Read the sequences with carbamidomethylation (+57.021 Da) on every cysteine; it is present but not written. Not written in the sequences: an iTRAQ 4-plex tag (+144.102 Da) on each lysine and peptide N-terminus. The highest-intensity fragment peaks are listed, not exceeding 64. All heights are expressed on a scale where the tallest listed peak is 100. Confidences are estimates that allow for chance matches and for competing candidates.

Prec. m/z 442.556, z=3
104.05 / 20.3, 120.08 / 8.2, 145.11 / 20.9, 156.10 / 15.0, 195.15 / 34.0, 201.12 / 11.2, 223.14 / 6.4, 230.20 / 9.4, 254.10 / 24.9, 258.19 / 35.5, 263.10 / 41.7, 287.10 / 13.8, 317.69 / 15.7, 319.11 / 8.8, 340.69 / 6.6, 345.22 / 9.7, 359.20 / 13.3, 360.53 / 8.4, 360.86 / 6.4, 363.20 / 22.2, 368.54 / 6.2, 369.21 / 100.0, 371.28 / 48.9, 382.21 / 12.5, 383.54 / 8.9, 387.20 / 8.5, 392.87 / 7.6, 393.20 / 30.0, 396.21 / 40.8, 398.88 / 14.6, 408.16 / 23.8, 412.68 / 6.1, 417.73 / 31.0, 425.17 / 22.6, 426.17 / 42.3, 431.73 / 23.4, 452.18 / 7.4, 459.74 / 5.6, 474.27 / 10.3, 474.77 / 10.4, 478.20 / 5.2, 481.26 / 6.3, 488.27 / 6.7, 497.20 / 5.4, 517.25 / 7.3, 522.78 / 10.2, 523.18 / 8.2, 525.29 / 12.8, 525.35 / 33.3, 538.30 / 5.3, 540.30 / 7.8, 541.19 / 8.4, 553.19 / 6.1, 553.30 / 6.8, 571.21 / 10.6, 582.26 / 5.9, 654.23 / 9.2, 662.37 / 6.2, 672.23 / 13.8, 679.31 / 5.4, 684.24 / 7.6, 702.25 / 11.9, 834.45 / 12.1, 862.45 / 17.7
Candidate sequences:
- ILPGVEALSNM + a calcium ion in place of two protons (+37.947 Da) (site open) 0.90
Protein match: Phosphoglycerate kinase 2 (Pgk2, P09041); Position in protein: 407-417
Peak assignments: 702.25 (y6) | 258.19 (b1) | 371.28 (b2) | 525.35 (b4) | 862.45 (b7) | 517.25 (y5-H2O) | 684.24 (y6-H2O) | 230.20 (a1) | 834.45 (a7) | 104.05 (imm(M)) | 145.11 (whole tag)

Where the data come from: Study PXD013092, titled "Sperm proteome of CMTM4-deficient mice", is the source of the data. This one is from Mus musculus. Protease: trypsin. The mass spectrometer used for acquisition was Q Exactive.